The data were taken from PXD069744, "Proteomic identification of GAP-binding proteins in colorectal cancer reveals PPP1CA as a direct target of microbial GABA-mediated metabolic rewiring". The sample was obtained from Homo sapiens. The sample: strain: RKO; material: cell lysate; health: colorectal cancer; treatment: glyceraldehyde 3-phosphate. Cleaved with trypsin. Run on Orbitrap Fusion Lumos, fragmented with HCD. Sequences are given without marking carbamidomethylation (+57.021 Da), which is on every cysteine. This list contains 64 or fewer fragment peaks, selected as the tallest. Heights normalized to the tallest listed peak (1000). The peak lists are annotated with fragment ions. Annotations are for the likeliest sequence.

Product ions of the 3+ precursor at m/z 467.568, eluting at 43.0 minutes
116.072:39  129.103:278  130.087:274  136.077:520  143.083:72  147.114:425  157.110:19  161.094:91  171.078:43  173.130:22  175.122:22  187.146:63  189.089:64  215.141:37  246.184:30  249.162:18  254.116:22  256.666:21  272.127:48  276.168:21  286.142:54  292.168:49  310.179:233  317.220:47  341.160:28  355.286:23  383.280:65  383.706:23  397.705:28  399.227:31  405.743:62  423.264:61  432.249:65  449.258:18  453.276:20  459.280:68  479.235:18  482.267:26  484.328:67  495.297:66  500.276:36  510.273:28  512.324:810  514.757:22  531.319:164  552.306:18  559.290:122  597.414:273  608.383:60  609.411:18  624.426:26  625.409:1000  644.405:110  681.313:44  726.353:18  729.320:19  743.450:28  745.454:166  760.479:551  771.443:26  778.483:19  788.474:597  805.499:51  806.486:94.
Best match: not identified